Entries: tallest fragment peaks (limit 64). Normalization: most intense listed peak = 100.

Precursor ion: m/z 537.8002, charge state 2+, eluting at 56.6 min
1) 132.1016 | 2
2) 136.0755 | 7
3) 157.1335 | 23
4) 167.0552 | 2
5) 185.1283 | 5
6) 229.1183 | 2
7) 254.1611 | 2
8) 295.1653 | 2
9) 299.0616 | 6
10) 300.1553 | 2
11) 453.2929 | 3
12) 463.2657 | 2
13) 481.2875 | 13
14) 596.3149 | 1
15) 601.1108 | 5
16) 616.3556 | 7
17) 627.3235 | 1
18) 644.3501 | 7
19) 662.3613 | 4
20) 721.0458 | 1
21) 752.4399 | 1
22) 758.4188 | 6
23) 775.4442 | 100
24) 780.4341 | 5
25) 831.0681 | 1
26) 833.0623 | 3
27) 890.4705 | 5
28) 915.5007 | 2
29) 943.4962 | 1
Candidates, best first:
* AIDPRVQYL (99%)
Mods: none
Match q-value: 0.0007
From protein: Terminal uridylyltransferase 4 (TUT4, Q5TAX3)
Annotation:
132.1016	y1
136.0755	imm Y
157.1335	a2
185.1283	b2
229.1183	internal ID
254.1611	internal PR
295.1653	y2
300.1553	b3
481.2875	internal PRVQ
644.3501	internal PRVQY
752.4399	a7
758.4188	y6-NH3
775.4442	y6
780.4341	b7
890.4705	y7
915.5007	a8
943.4962	b8

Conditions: Species sampled: Homo sapiens. Sample preparation did not include digestion with a protease. Measurements were performed with Orbitrap Fusion as the instrument.